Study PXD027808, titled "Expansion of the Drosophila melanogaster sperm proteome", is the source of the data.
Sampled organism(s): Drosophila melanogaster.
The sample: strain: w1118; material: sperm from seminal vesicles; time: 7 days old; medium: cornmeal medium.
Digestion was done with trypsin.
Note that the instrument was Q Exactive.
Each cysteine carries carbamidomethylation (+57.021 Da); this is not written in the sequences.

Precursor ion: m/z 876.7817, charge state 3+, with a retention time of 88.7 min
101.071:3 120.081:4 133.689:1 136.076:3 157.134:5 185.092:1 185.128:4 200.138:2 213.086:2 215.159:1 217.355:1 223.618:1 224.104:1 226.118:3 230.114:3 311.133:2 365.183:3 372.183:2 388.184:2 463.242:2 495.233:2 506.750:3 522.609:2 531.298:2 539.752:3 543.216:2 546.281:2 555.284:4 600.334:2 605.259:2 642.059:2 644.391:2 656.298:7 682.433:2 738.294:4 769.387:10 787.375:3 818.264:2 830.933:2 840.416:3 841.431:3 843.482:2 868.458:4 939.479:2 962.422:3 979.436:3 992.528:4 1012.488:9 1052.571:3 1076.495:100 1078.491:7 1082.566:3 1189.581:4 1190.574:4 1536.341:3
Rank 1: ALPDGSWIIVGTTQLPQLDEEM[Oxidation]AK
ID confidence: 90%
Theoretical neutral mass: 2627.3153 Da | Precursor error: +3.0 ppm | Precursor neutral mass: 2627.323 Da
Peak assignments: 365.18 = y3, 738.29 = y6, 979.44 = y8, 1076.50 = y9, 1189.58 = y10, 185.13 = b2, 840.42 = b8, 1052.57 = b10, 200.14 = y2-H2O, 605.26 = y5-H2O, 787.38 = y7-CH4SO, 962.42 = y8-NH3, 1012.49 = y9-CH4SO, 157.13 = a2, 185.09 = PD-CO internal, 213.09 = PD internal, 226.12 = PQ internal, 230.11 = TQ internal, 388.18 = GTTQ internal, 543.22 = PDGSW internal, 656.30 = PDGSWI internal, 101.07 = imm(Q), 1190.57 = y10 M+1